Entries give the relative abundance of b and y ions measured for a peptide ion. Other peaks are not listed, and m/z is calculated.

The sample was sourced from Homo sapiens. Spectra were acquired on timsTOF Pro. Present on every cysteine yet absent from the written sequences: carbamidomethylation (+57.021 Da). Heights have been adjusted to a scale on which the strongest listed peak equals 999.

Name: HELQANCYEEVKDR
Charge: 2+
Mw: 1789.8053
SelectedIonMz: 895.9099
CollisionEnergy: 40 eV
mz: [267.109,290.146,380.193,418.241,508.251,517.309,579.289,646.352,693.331,775.394,853.362,938.458,1016.425,1098.488,1145.468,1212.531,1274.511,1283.568,1373.579,1411.627,1501.674,1524.711,1616.701,1653.754]
intensity: [999,293,740,543,967,651,635,488,411,293,187,303,121,282,74,419,237,451,26,71,29,127,248,26]
annotation: ["b_2+","y_2+","b_3+","y_3+","b_4+","y_4+","b_5+","y_5+","b_6+","y_6+","b_7+","y_7+","b_8+","y_8+","b_9+","y_9+","b_10+","y_10+","b_11+","y_11+","b_12+","y_12+","b_13+","y_13+"]

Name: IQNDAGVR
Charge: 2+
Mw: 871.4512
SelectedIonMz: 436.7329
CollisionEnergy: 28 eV
mz: [242.150,274.187,331.209,402.246,471.220,517.273,599.278,631.316,759.374]
intensity: [481,369,236,415,384,225,138,999,758]
annotation: ["b_2+","y_2+","y_3+","y_4+","b_4+","y_5+","b_6+","y_6+","y_7+"]

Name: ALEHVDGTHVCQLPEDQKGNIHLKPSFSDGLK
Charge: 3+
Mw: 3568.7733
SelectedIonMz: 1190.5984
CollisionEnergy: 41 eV
mz: [317.218,451.230,550.298,665.325,666.346,850.430,1112.092,1228.668,1453.235,1627.288]
intensity: [753,999,400,876,415,415,476,338,707,753]
annotation: ["y_3+","b_4+","b_5+","b_6+","y_6+","y_8+","y_20++","y_11+","y_26++","b_29++"]

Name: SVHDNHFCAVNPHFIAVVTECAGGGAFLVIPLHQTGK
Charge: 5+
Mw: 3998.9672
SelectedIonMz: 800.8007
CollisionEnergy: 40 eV
mz: [204.134,285.653,305.182,324.167,390.722,419.186,433.241,439.194,447.264,499.201,534.719,553.237,553.340,570.299,584.254,641.275,662.393,683.383,689.802,690.295,690.904,719.414,747.925,758.331,780.436,783.444,831.865,837.364,863.459,888.407,893.520,923.926,973.460,992.589,1022.994,1068.432,1073.518,1105.673,1138.039,1167.500,1218.055,1252.741,1253.573,1281.543]
intensity: [316,228,218,205,218,205,483,153,139,344,242,200,125,349,195,367,237,46,511,107,381,144,293,270,999,307,218,51,102,167,251,381,376,372,543,195,130,56,283,190,102,218,186,209]
annotation: ["y_2+","y_5++","y_3+","b_3+","y_7++","b_7++","y_4+","b_4+","y_8++","b_8++","b_9++","b_5+","y_10++","y_5+","b_10++","b_11++","y_12++","y_6+","b_12++","b_6+","y_13++","y_14++","y_15++","b_13++","y_7+","y_16++","b_14++","b_7+","y_17++","b_15++","y_8+","b_16++","b_17++","y_9+","b_18++","b_9+","b_19++","y_10+","b_20++","b_10+","b_21++","y_11+","b_22++","b_11+"]

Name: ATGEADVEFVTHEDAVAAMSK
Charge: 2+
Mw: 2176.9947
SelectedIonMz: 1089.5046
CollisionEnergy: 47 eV
mz: [359.156,365.185,430.193,436.222,507.260,545.220,644.289,773.331,792.392,920.400,921.435,1019.468,1159.541,1257.575,1633.789]
intensity: [693,999,133,946,879,546,906,719,333,559,453,320,413,186,613]
annotation: ["b_4+","y_3+","b_5+","y_4+","y_5+","b_6+","b_7+","b_8+","y_8+","b_9+","y_9+","b_10+","y_11+","b_12+","y_15+"]

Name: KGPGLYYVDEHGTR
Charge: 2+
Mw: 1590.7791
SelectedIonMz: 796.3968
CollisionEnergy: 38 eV
mz: [333.188,453.282,470.247,599.290,616.345,714.317,779.409,813.385,878.477,976.448,993.504,1122.547,1139.512,1309.617]
intensity: [999,979,762,505,834,577,216,731,237,484,546,288,587,608]
annotation: ["y_3+","b_5+","y_4+","y_5+","b_6+","y_6+","b_7+","y_7+","b_8+","y_8+","b_9+","b_10+","y_9+","y_11+"]

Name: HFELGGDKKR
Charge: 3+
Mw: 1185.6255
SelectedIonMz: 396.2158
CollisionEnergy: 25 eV
mz: [285.135,302.182,303.214,330.693,387.235,414.177,431.309,451.756,506.764,525.291,527.261,546.336,584.283,603.357,641.304,660.379,756.331,773.463,884.426,902.505]
intensity: [572,139,761,268,251,364,503,258,73,304,245,136,43,112,66,999,69,126,33,83]
annotation: ["b_2+","y_5++","y_2+","y_6++","y_7++","b_3+","y_3+","y_8++","b_9++","y_9++","b_4+","y_4+","b_5+","y_5+","b_6+","y_6+","b_7+","y_7+","b_8+","y_8+"]

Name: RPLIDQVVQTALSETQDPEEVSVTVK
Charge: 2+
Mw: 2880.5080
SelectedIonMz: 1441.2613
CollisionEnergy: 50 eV
mz: [254.161,446.297,533.329,595.356,761.440,890.483,921.552,987.536,1102.563,1334.779,1550.854]
intensity: [162,338,323,999,162,500,147,323,147,353,485]
annotation: ["b_2+","y_4+","y_5+","b_5+","y_7+","y_8+","b_8+","y_9+","y_10+","b_12+","b_14+"]

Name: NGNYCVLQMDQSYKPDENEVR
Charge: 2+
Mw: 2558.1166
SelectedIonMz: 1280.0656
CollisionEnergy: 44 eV
mz: [403.230,517.273,646.315,821.361,858.395,986.490,1195.487]
intensity: [634,536,926,926,244,999,268]
annotation: ["y_3+","y_4+","y_5+","b_7+","y_7+","y_8+","b_10+"]

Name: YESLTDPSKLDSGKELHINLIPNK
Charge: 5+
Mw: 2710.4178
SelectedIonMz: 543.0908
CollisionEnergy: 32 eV
mz: [261.156,293.113,358.208,380.145,471.293,531.327,584.377,688.406,698.420,731.922,789.436,811.504,845.978,1002.068]
intensity: [418,207,999,399,172,310,113,212,167,418,49,472,340,197]
annotation: ["y_2+","b_2+","y_3+","b_3+","y_4+","y_9++","y_5+","y_12++","y_6+","y_13++","y_14++","y_7+","y_15++","y_18++"]

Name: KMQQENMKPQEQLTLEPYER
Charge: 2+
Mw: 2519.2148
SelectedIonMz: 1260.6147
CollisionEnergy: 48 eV
mz: [388.201,564.278,645.302,693.320,759.345,806.404,890.386,907.452,1502.749]
intensity: [687,275,587,287,137,712,649,999,325]
annotation: ["b_3+","y_4+","b_5+","y_5+","b_6+","y_6+","b_7+","y_7+","y_12+"]

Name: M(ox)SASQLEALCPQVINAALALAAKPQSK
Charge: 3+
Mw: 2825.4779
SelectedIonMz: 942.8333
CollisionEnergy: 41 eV
mz: [235.075,306.112,393.144,421.758,459.256,513.819,521.202,549.338,587.351,634.286,641.878,658.388,698.420,729.425,747.954,763.329,834.366,842.509,860.509,913.547,940.525,947.450,997.067,1026.631,1032.585,1097.107,1097.668,1107.481,1153.649,1168.705,1217.678,1261.194,1296.713]
intensity: [92,647,490,666,999,204,481,860,703,462,222,250,351,92,490,185,194,379,592,92,416,92,231,250,453,462,759,481,620,139,537,416,657]
annotation: ["b_2+","b_3+","b_4+","y_8++","y_4+","y_10++","b_5+","y_11++","y_5+","b_6+","y_13++","y_6+","y_14++","y_7+","y_15++","b_7+","b_8+","y_8+","y_17++","y_9+","y_18++","b_9+","y_19++","y_10+","y_20++","y_21++","y_11+","b_10+","y_22++","y_12+","y_23++","y_24++","y_25++"]

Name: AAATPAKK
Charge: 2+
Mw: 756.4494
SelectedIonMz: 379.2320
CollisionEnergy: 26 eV
mz: [275.208,315.166,346.245,412.219,443.298,544.345,611.351,615.382,686.420]
intensity: [380,885,590,438,837,428,676,999,238]
annotation: ["y_2+","b_4+","y_3+","b_5+","y_4+","y_5+","b_7+","y_6+","y_7+"]

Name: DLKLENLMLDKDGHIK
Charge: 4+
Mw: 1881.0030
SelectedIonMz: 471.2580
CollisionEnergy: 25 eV
mz: [229.118,260.197,349.203,357.213,397.256,406.717,454.277,463.259,470.297,528.779,569.304,585.321,593.313,599.340,642.342,657.360,697.399,713.383,763.406,812.426,826.467,827.453,925.510,1185.618]
intensity: [648,207,594,198,108,297,243,261,369,774,207,252,999,450,720,603,459,459,459,414,189,324,90,90]
annotation: ["b_2+","y_2+","y_6++","b_3+","y_3+","y_7++","y_4+","y_8++","b_4+","y_9++","y_5+","y_10++","b_10++","b_5+","y_11++","b_11++","y_6+","b_6+","y_13++","y_7+","b_7+","y_14++","y_8+","b_10+"]